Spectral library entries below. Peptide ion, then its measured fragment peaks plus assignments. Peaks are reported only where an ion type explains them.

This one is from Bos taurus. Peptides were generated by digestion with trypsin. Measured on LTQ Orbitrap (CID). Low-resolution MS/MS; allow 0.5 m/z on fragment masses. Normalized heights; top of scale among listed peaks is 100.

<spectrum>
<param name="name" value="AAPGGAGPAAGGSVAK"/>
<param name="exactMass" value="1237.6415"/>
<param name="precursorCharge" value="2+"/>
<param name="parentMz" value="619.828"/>
<mzs>518.3 539.9 548.8 757.6 814.7</mzs>
<intensities>4 3 100 4 7</intensities>
<annotation>"y6" "y14-H2O 2+" "y14 2+" "y9" "y10"</annotation>
</spectrum>
Assignment confidence: 0.99

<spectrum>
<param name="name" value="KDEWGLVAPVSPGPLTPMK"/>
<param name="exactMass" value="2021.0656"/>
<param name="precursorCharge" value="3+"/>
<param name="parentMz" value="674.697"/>
<mzs>375.4 464.5 548.5 562.4 591.8 597.9 616.5 824.9 828.4 840.8 841.6 899.4 900.6 927.7 1095.8 1123.7 1182.9 1183.9</mzs>
<intensities>22 55 18 96 31 35 13 30 44 100 36 82 43 47 21 16 20 16</intensities>
<annotation>"y3" "y9 2+" "b10 2+" "y11 2+" "b11 2+" "y12 2+" "b5" "b16 2+" "b7" "y8" "y8 isotope" "b8" "b8 isotope" "y9" "b10" "y11" "b11" "b11 isotope"</annotation>
</spectrum>
Assignment confidence: 0.99